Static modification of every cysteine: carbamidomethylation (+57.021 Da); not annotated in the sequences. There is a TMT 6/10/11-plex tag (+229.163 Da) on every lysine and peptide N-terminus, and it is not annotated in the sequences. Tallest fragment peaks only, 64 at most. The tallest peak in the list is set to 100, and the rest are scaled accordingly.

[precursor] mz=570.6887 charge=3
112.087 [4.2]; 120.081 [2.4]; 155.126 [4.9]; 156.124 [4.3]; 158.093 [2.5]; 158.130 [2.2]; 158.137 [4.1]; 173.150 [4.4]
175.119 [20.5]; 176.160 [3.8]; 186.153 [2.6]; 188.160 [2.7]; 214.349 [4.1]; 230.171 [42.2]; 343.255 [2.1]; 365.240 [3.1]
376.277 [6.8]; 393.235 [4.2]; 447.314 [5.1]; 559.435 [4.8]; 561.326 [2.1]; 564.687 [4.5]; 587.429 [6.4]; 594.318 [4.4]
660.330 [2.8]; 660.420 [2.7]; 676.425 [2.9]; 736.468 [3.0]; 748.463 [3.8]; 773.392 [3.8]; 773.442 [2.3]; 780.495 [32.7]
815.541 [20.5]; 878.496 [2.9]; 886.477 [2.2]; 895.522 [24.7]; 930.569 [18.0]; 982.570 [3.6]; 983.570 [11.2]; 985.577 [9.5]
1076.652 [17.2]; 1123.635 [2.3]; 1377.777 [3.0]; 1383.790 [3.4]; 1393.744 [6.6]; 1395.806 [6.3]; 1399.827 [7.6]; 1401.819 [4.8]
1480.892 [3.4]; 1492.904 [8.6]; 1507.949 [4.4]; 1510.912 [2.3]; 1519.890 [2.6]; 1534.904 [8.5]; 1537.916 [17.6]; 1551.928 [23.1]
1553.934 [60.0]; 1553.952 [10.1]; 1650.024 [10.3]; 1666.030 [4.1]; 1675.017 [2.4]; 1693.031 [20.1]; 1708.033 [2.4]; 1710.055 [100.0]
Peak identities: [(175.119, "y1"), (780.495, "y4"), (895.522, "y5"), (1123.635, "y7"), (587.429, "b1"), (815.541, "b3"), (930.569, "b4"), (158.093, "y1-NH3"), (878.496, "y5-NH3"), (559.435, "a1"), (564.687, "p-H2O³⁺"), (1710.055, "p"), (112.087, "immonium R-NH3"), (120.081, "immonium F"), (230.171, "intact tag")]
Matches:
  KLDDTKFR (98%)
Modified residues: only the fixed ones
Calculated monoisotopic mass: 1709.0444 Da
Precursor error: -0.1 ppm
Share of listed intensity explained: 46%
Bond coverage: 4 of 7
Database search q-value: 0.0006
Source protein: Serine/arginine-rich splicing factor 9 (SRSF9, Q13242)
Protein's organism: Homo sapiens

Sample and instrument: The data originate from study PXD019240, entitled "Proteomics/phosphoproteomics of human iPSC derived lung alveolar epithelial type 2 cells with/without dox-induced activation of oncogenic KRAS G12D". The sample was prepared from Homo sapiens. Recorded for this sample: strain: iPSC line with NKX2-1 GFP and SFTPC tdTomato reporters; material: iPSC-derived alveolar epithelial type 2 cells; genotype: doxycycline-inducible KRAS G12D in AAVS1; extract: whole proteome; tmt mix: doxycycline vs vehicle. The proteins had been digested by trypsin. Spectra were acquired on Q Exactive HF-X. Fragments with a clear isotope pattern were recalculated as singly charged ions.